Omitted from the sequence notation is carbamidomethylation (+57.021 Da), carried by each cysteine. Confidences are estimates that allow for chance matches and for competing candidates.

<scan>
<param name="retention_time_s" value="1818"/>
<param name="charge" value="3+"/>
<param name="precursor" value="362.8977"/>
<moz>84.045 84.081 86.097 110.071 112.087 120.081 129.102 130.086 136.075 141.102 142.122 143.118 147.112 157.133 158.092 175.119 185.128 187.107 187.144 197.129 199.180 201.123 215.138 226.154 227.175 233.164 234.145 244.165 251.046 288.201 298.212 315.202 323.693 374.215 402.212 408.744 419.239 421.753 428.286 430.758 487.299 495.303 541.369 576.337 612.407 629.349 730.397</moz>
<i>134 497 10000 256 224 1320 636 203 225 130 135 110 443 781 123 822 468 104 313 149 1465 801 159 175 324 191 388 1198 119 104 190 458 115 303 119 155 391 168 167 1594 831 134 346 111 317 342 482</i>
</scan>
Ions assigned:
  175.119 y1+ +R
  419.239 y3+ +PF
  323.693 y5++ +AR
  374.215 y6++ +T
  430.758 y7++ +L
  487.299 y8++ +I
  227.175 b2+ +II
  158.092 y1-NH3+
  402.212 y3-NH3+
  629.349 y5-NH3+
  730.397 y6-NH3+
  421.753 y7-H2O++
  199.180 a2+
  187.144 internal LT-CO
  197.129 internal LT-H2O
  215.138 internal LT
  86.097 immonium L/I
  112.087 immonium R-NH3
  120.081 immonium F
Possible peptides:
1) IILTARPFR [firm]
PTMs: none
Monoisotopic mass: 1085.6709 Da
Explained intensity: 68%
Cleavages seen: 6 of 8
Protein: Neutral alpha-glucosidase AB (GANAB, Q14697)
Organism: Homo sapiens
Precursor neutral mass: 1085.671 Da
Order not shown by the fragments: A5-R6, P7-F8

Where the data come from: The specimen is from Homo sapiens. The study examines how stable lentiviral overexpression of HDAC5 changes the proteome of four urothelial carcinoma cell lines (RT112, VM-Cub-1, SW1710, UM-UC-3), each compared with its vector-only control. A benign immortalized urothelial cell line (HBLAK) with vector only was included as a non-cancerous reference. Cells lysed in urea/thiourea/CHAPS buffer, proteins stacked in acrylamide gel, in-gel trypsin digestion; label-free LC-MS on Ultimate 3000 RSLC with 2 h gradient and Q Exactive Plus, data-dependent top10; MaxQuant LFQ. Recorded for this sample: strain: SW1710; material: cultured cells; genotype: HDAC5 overexpression (lentiviral); health: urothelial carcinoma; medium: DMEM GlutaMAX with 10% fetal calf serum. Digestion was done with trypsin. Fragmentation by HCD.